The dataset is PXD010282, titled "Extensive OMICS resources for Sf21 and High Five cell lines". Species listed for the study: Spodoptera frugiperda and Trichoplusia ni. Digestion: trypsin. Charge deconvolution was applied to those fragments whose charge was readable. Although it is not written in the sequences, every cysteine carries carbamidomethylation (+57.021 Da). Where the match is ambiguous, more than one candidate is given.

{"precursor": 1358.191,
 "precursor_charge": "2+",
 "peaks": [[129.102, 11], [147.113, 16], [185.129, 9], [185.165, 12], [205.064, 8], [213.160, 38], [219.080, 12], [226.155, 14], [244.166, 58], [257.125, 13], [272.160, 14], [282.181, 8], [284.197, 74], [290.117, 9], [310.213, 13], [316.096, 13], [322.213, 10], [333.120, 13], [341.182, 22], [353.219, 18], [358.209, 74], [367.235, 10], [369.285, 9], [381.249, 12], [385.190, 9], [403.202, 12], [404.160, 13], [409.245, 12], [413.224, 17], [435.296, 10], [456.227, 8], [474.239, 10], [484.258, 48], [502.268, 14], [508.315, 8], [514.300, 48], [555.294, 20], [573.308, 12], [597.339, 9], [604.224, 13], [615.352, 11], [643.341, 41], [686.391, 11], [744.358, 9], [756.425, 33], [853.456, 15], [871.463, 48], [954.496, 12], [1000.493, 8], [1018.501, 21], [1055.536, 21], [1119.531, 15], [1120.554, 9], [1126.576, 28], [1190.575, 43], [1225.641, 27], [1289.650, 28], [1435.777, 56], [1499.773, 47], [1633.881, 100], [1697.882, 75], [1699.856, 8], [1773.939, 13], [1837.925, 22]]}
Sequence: VLALSMAQGM(ox)PTPIVATM(ox)DIEGVNPK
Probability: 99%
Modifications: oxidation on M10 and oxidation on M18
Calculated mass: 2714.3693 Da
Bond coverage: 17 of 25
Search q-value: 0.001
Species: Spodoptera frugiperda
Stretches of unproven order: V1-L2, L4-M6, Q8-G9, P11-T12, P13-I14, M18-D19, G22-V23
Fragment assignments: 1633.881 (y16-CH4SO) | 1697.882 (b17) | 284.197 (b3) | 358.209 (y3) | 244.166 (y2) | 1435.777 (y14-CH4SO) | 871.463 (b9) | 514.300 (y5) | 1499.773 (y14) | 1190.575 (y11) | 643.341 (y6) | 213.160 (b2) | 756.425 (y7) | 1126.576 (y11-CH4SO) | 1289.650 (y12) | 1225.641 (y12-CH4SO) | 1837.925 (y18-CH4SO) | 341.182 (y3-NH3) | 1018.501 (b10) | 1055.536 (y10-CH4SO) | 147.113 (y1) | 853.456 (b9-H2O) | 1119.531 (y10) | 226.155 (y2-H2O) | 272.160 (int ALS) | 257.125 (int AQG) | 333.120 (int QGM(ox)) | 404.160 (int AQGM(ox)) | 310.213 (int PIV) | 403.202 (int ALSM) | 381.249 (int PIVA) | 409.245 (int PTPI) | 219.080 (int SM) | 185.165 (a2) | 686.391 (b7) | 129.102 (y1-H2O) | 615.352 (b6) | 185.129 (int LA) | 290.117 (int SMA) | 597.339 (b6-H2O) | 205.064 (int GM(ox)) | 1000.493 (b10-H2O) | 508.315 (int PTPIV)